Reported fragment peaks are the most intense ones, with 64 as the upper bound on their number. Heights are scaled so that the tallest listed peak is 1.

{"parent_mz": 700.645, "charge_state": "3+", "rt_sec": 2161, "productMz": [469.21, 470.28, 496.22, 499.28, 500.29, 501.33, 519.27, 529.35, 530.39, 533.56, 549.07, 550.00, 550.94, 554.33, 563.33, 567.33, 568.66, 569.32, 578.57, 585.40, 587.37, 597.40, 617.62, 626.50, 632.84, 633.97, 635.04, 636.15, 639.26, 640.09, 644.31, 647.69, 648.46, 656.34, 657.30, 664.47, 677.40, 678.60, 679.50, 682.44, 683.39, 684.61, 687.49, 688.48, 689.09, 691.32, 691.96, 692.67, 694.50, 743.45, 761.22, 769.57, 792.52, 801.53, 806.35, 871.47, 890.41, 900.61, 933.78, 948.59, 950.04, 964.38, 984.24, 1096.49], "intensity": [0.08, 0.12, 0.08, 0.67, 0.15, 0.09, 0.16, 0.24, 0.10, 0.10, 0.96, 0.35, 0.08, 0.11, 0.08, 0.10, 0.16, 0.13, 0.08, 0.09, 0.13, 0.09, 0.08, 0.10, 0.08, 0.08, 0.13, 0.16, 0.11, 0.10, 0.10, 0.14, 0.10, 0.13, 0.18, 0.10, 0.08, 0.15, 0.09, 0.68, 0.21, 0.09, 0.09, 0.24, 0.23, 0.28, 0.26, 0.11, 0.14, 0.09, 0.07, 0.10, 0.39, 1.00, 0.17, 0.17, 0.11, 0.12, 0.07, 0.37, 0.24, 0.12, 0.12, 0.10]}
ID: ARGVDPPPC(+57.02)DAGTDQDSRW
Confidence in the match: firm, 99%
Mods: carbamidomethylation on C9
Elemental formula: C86H130N28O32S
Calculated mass: 2098.9127 Da
Backbone bonds with an ion: 8 of 18
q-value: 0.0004
Order not fixed by the main ion series: A1-D5, P6-D10, D16-R18
Annotated peaks: b5 (499.28) | b5 isotope (500.29) | b10++ (533.56) | y4 (563.33) | b12++ (597.40) | y5 (691.32) | b15++ (769.57) | y14-H2O++ (792.52) | y14++ (801.53) | y6 (806.35) | y7-NH3 (890.41) | b18++ (948.59) | y8 (964.38)

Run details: Sampled organism(s): Homo sapiens. Sample details: method: Orbitrap Fusion Lumos, chymotrypsin digest, CID. enzyme=chymotrypsin. MS2 fragmentation method: CID. Fragment masses are of low resolution, good to about 0.5 m/z.